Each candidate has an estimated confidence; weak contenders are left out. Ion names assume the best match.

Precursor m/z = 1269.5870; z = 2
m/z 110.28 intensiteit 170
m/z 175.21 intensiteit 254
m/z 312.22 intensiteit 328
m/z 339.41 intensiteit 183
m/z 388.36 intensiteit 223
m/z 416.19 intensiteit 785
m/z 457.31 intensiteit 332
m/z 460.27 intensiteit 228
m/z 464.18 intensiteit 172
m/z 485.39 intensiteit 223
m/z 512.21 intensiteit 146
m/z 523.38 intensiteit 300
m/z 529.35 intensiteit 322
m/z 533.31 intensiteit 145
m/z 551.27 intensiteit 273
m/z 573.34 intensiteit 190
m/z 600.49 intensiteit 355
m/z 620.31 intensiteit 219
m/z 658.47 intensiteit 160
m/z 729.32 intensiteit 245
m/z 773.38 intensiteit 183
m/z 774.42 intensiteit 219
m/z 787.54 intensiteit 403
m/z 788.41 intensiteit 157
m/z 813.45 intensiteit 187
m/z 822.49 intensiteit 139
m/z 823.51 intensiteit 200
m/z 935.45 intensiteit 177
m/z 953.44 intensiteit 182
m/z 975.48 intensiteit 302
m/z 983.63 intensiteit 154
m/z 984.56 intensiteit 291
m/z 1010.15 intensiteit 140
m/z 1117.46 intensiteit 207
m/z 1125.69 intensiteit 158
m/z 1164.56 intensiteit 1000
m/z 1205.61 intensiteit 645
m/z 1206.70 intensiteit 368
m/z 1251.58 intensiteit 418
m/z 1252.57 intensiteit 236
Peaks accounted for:
mz,ion
110.28,H immonium
175.21,y1
388.36,a3
416.19,b3
512.21,b4-NH3
523.38,y4
529.35,b4
600.49,b5
620.31,y5-H2O
729.32,b6
813.45,b7-NH3
984.56,b9-H2O
1117.46,b10
1125.69,b21(2+)
1206.70,y11
Suggested sequence: N(deam)YHIAETTADSKPATVAEDYANR
Conf.: 80%
Alternative assignments: none
Measured neutral mass: 2537.159 Da

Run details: Source organism: Salmonella phage SPN3US. The sample: material: cells; medium: M9CA medium with glucose. Proteins were proteolysed with trypsin. MS instrument: Orbitrap Fusion Lumos. Fragment m/z values are accurate only to about 0.5.